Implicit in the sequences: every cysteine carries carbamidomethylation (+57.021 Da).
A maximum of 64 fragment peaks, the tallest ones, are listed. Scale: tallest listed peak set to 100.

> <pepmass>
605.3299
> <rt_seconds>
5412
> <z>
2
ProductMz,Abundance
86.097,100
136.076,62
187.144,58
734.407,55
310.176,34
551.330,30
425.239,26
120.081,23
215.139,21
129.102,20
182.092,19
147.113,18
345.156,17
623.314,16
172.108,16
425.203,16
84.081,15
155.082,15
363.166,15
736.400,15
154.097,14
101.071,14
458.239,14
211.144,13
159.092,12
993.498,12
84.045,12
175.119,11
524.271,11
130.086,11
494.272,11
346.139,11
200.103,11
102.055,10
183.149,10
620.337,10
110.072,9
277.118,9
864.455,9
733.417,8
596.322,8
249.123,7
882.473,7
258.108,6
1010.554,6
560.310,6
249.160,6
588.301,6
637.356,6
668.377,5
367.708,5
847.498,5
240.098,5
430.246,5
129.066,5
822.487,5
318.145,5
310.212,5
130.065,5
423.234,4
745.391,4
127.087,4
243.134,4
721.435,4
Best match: QAYLPLVDYK
Conf.: 0.99
Modified residues: none
Calculated mass: 1208.6441 Da
Error: +0.9 ppm
Share of listed intensity explained: 61%
Bonds covered: 8 of 9
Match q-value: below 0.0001
Order not fixed by the main ion series: Q1-A2
Peaks accounted for: y1 +K (147.113), y2 +Y (310.176), y3 +D (425.203), y4 +V (524.271), y5 +L (637.356), y6 +P (734.407), y6++ (367.708), y7 +L (847.498), y8 +Y (1010.554), b2 +QA (200.103), b3 +Y (363.166), y1-H2O (129.102), y1-NH3 (130.086), b2-H2O (182.092), b3-H2O (345.156), b3-NH3 (346.139), b4-H2O (458.239), b6-H2O (668.377), b8-H2O (882.473), a1 (101.071), a2 (172.108), precursor-H2O++ (596.322), int LP-CO (183.149), int LP (211.144), int PLV (310.212), int PLVD (425.239), int PLVDY (588.301), immonium Q-NH3 (84.045), immonium K-NH3 (84.081), immonium L/I (86.097), immonium Y (136.076)

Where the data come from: The sample material stems from Dicentrarchus labrax. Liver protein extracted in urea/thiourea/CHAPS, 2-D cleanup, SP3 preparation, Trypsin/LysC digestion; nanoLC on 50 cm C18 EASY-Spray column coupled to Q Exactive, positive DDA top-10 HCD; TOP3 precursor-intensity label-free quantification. Experimental condition: material: liver; time: 85 days of feeding. Digestion enzyme: trypsin. Acquisition was done on Q Exactive.